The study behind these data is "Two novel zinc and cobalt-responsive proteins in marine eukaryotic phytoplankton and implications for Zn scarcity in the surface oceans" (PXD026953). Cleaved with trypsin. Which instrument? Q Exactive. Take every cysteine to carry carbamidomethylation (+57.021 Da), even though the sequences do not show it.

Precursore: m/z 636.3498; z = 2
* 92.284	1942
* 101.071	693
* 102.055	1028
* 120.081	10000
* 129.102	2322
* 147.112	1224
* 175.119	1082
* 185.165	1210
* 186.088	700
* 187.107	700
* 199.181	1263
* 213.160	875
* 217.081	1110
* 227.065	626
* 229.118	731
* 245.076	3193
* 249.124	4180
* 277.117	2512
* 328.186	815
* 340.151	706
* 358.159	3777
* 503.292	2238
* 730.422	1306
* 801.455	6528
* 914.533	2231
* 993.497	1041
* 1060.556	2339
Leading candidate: EDLIANLGTVAR
Estimated probability: 0.99
Modified residues: none
Elemental formula: C54H94N16O19
Cleavages seen: 6 of 11
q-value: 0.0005
Source protein: Heat shock protein Hsp90 (THAPSDRAFT_22766, B8C311)
Location: 73-84
Neutral mass: 1270.685 Da
Fragment ions: a1 (102.055) | y1 (175.119) | AN internal (186.088) | a2 (217.081) | b2-18 (227.065) | DL internal (229.118) | b2 (245.076) | b3-18 (340.151) | b3 (358.159) | y5 (503.292) | y7 (730.422) | y8 (801.455) | y9 (914.533)